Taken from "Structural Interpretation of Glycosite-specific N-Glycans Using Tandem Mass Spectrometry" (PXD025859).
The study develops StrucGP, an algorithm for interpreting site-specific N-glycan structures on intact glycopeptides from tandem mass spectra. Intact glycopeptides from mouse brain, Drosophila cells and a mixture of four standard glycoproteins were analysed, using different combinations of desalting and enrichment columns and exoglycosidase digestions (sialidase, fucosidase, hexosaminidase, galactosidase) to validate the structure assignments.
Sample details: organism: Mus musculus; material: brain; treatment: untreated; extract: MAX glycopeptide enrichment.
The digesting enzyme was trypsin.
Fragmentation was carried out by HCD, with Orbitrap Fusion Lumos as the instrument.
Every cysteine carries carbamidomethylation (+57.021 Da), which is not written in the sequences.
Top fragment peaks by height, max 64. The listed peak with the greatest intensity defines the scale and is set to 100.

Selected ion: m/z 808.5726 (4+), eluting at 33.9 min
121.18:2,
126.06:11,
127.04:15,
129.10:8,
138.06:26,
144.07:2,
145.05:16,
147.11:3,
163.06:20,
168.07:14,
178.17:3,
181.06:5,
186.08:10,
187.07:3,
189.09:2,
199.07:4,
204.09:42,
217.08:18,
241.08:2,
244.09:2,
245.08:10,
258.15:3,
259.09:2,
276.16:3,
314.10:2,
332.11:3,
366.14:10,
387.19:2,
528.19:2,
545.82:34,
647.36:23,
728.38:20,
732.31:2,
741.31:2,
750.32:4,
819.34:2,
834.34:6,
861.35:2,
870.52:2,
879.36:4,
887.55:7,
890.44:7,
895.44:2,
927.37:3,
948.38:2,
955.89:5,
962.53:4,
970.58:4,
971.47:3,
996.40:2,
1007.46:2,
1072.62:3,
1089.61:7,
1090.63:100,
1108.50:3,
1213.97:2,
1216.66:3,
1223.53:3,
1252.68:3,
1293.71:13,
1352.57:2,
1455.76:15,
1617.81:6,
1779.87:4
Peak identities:
129.10  y1-H2O
147.11  y1
217.08  a2
245.08  b2
258.15  y2-H2O
276.16  y2
314.10  b3-H2O
332.11  b3
387.19  y3-H2O
732.31  y6-H2O
741.31  y12 2+
750.32  y6
834.34  y14 2+
861.35  y7-H2O
879.36  y7
927.37  y16 2+
955.89  y17 2+
996.40  y26 3+
1007.46  y8
1108.50  y9
1213.97  y21 2+
1223.53  y10
1352.57  y11
ID: DESEDTKEEEEGGEGEEEDTKESEEEEK (99%)
Chemical formula: C125H191N31O69
Calculated mass: 3230.2390 Da
Explained intensity: 17%
Bonds covered: 15 of 27
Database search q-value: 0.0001
Order not shown by the fragments: D1-E2, E4-K7, G13-E14, G15-E16, S23-E26